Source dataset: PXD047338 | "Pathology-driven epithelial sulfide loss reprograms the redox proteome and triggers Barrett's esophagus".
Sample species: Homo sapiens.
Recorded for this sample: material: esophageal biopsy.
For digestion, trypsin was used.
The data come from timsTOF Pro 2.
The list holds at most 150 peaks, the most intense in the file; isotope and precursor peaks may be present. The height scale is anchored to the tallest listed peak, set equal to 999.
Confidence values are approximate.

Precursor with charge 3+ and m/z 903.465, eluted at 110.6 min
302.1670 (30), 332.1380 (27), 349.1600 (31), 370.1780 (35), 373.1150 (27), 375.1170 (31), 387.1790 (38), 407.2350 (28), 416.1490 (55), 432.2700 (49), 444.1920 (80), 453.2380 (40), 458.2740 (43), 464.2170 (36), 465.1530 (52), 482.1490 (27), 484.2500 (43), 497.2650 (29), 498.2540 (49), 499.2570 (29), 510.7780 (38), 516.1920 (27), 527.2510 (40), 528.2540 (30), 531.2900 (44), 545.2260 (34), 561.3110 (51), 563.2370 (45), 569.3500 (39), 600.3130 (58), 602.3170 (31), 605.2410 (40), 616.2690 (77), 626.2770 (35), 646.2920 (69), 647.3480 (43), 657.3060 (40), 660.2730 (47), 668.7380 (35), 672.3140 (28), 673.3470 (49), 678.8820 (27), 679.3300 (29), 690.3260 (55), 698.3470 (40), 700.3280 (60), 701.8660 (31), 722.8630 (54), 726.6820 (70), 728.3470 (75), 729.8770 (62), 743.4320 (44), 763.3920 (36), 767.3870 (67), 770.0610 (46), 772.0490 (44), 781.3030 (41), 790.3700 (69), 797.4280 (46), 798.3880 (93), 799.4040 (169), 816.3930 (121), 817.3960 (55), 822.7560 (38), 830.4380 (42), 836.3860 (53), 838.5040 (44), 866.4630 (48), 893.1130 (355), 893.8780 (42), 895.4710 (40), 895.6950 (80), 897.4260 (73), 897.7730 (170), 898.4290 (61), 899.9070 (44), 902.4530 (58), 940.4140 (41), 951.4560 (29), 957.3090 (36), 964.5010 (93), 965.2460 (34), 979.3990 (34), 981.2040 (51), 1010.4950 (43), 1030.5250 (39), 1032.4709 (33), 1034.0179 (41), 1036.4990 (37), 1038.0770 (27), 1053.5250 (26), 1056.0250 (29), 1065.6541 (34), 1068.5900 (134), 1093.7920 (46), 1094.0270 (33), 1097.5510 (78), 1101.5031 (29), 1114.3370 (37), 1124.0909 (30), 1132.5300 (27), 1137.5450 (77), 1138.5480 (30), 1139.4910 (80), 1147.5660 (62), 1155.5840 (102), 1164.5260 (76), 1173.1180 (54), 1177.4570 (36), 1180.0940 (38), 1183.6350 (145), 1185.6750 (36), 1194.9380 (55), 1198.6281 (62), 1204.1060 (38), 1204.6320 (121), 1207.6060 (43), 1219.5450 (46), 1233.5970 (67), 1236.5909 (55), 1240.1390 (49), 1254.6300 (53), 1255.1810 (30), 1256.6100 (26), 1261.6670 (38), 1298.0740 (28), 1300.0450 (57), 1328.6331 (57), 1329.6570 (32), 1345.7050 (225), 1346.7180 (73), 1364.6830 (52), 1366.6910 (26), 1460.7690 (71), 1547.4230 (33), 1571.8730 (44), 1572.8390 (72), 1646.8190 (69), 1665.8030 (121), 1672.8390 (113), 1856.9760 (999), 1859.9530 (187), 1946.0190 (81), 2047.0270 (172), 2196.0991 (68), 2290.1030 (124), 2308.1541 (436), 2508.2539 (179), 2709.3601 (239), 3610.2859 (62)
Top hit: TVTVNM(+15.99)TAW(+15.99)TIIYNGTLVHEVWK
Match confidence: likely
Peak assignments: 1856.98 is y15-H2O, 2308.15 is y19, 1345.71 is y11, 2508.25 is y21, 2047.03 is y17, 897.77 is precursor-NH3^3, 1068.59 is y9, 2290.10 is y19-H2O, 816.39 is b8-H2O, 964.50 is y16-H2O^2, 1946.02 is y16, 1097.55 is y18^2, 1137.55 is b10, 1346.72 is y11 M+1, 1233.60 is b11-NH3, 729.88 is y12^2, 817.40 is b8-H2O M+1, 1254.63 is y21^2, 561.31 is y4, 673.35 is y11^2, 498.25 is b5-NH3, 797.43 is y6, 1571.87 is y13, 698.35 is y5, 1180.09 is b21-NH3^2, 1204.11 is y20^2, 302.17 is b3, 1138.55 is b10 M+1, 499.26 is b5-NH3 M+1, 497.27 is b5-H2O